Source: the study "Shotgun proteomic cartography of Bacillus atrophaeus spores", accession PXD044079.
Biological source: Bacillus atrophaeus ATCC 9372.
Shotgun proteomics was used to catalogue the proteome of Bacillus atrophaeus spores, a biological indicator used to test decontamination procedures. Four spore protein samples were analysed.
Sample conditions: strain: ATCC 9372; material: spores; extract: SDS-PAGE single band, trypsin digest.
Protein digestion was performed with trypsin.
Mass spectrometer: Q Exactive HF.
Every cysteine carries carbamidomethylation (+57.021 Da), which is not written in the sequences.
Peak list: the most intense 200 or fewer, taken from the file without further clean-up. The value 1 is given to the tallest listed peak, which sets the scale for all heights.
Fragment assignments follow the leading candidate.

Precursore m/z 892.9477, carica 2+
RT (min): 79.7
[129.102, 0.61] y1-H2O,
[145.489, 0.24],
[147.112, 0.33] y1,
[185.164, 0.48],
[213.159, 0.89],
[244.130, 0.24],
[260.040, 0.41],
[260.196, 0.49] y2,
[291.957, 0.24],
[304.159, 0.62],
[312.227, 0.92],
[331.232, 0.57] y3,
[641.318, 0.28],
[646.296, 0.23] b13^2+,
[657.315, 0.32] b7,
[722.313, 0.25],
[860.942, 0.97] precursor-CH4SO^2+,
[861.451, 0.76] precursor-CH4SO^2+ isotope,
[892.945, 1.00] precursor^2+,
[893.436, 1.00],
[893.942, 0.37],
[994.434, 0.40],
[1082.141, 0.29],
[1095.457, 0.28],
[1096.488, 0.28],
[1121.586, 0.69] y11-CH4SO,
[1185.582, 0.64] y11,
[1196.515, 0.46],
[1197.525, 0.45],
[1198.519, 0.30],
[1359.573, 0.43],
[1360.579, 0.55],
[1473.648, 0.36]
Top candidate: GAIDDKGPTM[Oxidation]AAFYALK
Conf.: probable
Chemical formula: C80H125N19O25S; Monoisotopic mass: 1783.8815 Da; Error: -0.3 ppm; Explained intensity: 40%; Cleavages seen: 6 of 16; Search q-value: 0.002; Protein: Dipeptidase PepV (BATR1942_12795, A0ABN3ZEQ4); Taxon: Bacillus atrophaeus; Measured neutral mass: 1783.881 Da; Order not fixed by the main ion series: G1-K6, P8-F13